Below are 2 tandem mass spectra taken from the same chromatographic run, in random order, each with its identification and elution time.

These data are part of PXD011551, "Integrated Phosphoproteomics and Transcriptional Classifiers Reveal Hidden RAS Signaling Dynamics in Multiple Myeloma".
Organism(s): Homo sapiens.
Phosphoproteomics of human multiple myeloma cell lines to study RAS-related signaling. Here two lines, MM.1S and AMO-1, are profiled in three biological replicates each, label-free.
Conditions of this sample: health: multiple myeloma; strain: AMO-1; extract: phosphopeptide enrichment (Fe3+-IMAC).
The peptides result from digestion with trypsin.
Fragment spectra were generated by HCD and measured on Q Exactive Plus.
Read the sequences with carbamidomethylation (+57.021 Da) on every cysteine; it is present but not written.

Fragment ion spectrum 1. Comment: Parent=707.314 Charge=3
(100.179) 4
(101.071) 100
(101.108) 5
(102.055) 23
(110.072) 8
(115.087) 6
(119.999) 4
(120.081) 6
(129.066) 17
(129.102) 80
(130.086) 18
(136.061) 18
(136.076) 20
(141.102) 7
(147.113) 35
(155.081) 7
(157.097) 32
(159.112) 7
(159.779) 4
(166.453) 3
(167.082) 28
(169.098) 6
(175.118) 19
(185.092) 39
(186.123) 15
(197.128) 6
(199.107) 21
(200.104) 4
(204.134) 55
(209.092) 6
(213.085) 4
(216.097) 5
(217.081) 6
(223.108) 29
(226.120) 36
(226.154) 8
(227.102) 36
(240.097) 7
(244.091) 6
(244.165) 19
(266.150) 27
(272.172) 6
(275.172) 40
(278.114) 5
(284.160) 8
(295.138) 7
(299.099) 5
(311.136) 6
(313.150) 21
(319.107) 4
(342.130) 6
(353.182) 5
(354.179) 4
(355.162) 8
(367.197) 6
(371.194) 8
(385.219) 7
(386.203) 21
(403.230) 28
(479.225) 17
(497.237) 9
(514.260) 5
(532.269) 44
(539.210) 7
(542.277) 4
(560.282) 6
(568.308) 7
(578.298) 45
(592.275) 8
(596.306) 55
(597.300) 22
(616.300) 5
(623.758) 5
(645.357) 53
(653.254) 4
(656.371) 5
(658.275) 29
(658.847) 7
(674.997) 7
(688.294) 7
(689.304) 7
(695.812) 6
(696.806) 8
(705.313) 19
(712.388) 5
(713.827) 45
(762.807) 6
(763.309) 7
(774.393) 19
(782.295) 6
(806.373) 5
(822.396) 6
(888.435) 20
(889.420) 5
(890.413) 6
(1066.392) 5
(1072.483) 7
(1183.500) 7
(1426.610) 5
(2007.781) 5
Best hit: SPQPSVPEQS(ph)DNELEQAGK
Confidence: 99%
Peak annotations:
mz,ion
101.071,imm Q
101.108,imm K
102.055,imm E
129.066,internal-AG
129.102,y1-H2O
130.086,y1-NH3
147.113,y1
157.097,a2
167.082,b2-H2O
185.092,b2
186.123,y2-H2O
197.128,internal-VP
199.107,internal-PE-CO
200.104,internal-QA
204.134,y2
209.092,internal-PE-H2O
216.097,internal-NE-CO
226.120,internal-PQ
227.102,internal-PE
244.091,internal-NE
266.150,internal-PSV-H2O
275.172,y3
284.160,internal-PSV
295.138,b3-H2O
313.150,b3
353.182,internal-LEQ-H2O
355.162,internal-PEQ
371.194,internal-LEQ
385.219,y4-H2O
386.203,y4-NH3
403.230,y4
479.225,b5-H2O
497.237,b5
514.260,y5-H2O
532.269,y5
568.308,a6
578.298,b6-H2O
596.306,b6
645.357,y6
713.827,y13-H3PO4^2+
762.807,y13^2+
763.309,y13^2+ isotope
774.393,y7
822.396,b8
888.435,y8
1072.483,y10-H3PO4
Retention time: 140.2 min

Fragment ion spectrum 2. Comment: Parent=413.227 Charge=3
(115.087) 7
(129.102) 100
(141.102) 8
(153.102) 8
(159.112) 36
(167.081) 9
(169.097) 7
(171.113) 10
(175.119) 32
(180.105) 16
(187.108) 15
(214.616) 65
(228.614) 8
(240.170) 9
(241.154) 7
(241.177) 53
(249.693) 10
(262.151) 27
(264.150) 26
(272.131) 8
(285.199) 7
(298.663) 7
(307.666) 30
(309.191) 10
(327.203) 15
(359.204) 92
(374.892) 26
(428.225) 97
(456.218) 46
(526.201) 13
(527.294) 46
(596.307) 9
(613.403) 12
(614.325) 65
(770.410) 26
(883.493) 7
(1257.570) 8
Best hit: KKLGVSVS(ph)PSR
Confidence: 99%
Peak annotations:
mz,ion
129.102,b2^2+
159.112,internal-VS-CO
169.097,internal-VS-H2O
171.113,internal-LG
175.119,y1
180.105,y3^2+
187.108,internal-VS
214.616,y4-H3PO4^2+
240.170,b2-NH3
262.151,y2
264.150,y5-H3PO4^2+
307.666,y6-H3PO4^2+
359.204,y3
428.225,y4-H3PO4
526.201,y4
527.294,y5-H3PO4
613.403,b6
614.325,y6-H3PO4
770.410,y8-H3PO4
883.493,y9-H3PO4
Retention time: 49.6 min